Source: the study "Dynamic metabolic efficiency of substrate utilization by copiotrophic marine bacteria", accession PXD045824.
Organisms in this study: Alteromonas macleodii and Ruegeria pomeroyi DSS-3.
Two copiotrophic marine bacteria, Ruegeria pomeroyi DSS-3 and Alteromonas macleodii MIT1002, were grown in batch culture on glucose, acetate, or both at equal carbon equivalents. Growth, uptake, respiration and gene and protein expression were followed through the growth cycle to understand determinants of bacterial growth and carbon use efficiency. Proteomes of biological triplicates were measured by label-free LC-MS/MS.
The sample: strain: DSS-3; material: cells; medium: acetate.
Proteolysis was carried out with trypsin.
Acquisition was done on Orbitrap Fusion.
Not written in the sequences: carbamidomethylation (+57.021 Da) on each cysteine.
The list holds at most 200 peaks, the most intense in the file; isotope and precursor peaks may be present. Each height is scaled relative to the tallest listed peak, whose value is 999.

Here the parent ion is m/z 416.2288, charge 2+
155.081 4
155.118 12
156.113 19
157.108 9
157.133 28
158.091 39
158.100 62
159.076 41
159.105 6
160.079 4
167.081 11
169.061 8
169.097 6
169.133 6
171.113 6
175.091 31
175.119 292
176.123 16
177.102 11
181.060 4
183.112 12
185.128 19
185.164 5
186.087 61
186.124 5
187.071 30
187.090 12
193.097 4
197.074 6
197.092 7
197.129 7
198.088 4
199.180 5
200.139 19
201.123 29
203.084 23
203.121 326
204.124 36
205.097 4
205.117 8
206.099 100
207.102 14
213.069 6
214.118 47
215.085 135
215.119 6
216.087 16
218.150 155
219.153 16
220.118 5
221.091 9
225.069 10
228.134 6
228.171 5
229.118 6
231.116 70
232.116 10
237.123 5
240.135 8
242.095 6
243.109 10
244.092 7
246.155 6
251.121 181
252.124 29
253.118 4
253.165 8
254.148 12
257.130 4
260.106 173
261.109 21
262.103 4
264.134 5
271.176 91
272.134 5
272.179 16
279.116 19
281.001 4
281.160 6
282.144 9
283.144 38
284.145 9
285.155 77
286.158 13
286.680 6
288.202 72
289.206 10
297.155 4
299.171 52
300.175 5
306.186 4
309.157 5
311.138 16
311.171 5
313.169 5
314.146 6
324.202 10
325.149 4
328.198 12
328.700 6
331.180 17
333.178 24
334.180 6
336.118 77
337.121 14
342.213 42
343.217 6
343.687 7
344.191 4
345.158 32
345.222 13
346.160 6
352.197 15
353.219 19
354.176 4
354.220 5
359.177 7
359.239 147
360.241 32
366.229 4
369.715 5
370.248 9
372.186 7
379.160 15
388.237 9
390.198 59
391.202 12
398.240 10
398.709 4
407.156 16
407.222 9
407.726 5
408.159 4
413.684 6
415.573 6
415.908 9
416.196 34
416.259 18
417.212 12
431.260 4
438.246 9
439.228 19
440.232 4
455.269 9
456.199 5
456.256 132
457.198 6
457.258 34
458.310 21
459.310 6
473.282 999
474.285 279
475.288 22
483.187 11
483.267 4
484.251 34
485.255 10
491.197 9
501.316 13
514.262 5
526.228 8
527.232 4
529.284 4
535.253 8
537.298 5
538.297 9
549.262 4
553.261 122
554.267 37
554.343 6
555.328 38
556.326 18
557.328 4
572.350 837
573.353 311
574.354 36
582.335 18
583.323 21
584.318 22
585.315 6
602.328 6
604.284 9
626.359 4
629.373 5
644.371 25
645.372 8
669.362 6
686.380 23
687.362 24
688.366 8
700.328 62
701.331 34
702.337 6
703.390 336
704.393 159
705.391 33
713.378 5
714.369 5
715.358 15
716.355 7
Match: GAMVNAIR
Certainty: high, 99%
Modified residues: none | Molecular formula: C34H62N12O10S | Calculated mass: 830.4433 Da | Error: -0.3 ppm | Explained intensity: 69% | Cleavages seen: 6 of 7 | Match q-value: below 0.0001 | Source protein: YtoQ family protein (SPO3492, Q5LMS0) | Protein's organism: Ruegeria pomeroyi | Precursor neutral mass: 830.443 Da
What each peak is:
157.11  y1-H2O
157.13  internal AI-CO
158.09  y1-NH3
175.09  internal AM-CO
175.12  y1
176.12  y1 M+1
185.13  internal AI
186.09  internal NA
186.12  internal VN-CO
187.09  internal NA M+1
203.08  internal AM
203.12  internal MV-CO
204.12  internal MV-CO M+1
214.12  internal VN
231.12  internal MV
242.10  b3-H2O
260.11  b3
261.11  b3 M+1
271.18  y2-NH3
272.18  y2-NH3 M+1
285.16  internal VNA
286.16  internal VNA M+1
286.68  y5^2
288.20  y2
289.21  y2 M+1
299.17  internal NAI
300.18  internal NAI M+1
331.18  a4
342.21  y3-NH3
343.22  y3-NH3 M+1
343.69  y6-NH3^2
344.19  y6-NH3^2 M+1
345.16  internal MVN
346.16  internal MVN M+1
352.20  y6^2
359.18  b4
359.24  y3
360.24  y3 M+1
398.24  internal VNAI
407.22  precursor-H2O^2
407.73  precursor-H2O^2 M+1
416.20  internal AMVN
455.27  y4-H2O
456.26  y4-NH3
457.26  y4-NH3 M+1
473.28  y4
474.29  y4 M+1
475.29  y4 M+2
555.33  y5-NH3
572.35  y5
573.35  y5 M+1
574.35  y5 M+2
703.39  y6
704.39  y6 M+1
705.39  y6 M+2
Likely also present: MFYGDAK, charge 2, m/z 416.19; its peaks: y2 218.15, b2 279.12, y3 333.18, y4 390.20, y5 553.26, y6 700.33